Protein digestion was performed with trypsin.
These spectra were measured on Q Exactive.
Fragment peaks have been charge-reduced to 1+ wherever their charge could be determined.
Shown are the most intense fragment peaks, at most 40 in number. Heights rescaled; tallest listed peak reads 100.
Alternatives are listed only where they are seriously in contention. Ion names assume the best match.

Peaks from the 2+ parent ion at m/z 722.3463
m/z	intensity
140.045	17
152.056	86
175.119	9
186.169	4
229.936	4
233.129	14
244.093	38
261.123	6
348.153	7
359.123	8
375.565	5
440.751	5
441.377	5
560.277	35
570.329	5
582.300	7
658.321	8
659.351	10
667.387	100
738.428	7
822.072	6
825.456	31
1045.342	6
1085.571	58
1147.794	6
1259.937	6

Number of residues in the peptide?
The peptide is 14 residues long.

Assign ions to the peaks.
y1 +R at 175.119; y6 at 570.329; y7 +P at 667.387; y8 +A at 738.428; y9 +S at 825.456; y11 +PY at 1085.571; b2 +DQ at 244.093; b3 +D at 359.123; internal-PY-28 at 233.129; internal-PY at 261.123; internal-PYS at 348.153

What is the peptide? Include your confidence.
DQDPYSAPGPLGAR, probability 99%

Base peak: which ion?
The ion observed at m/z 667.387 is y7. It represents the last 7 residues (PGPLGAR), charge 1+.

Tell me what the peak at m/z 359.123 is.
What appears at m/z 359.123 is b3, namely the first 3 residues (DQD), charge 1+.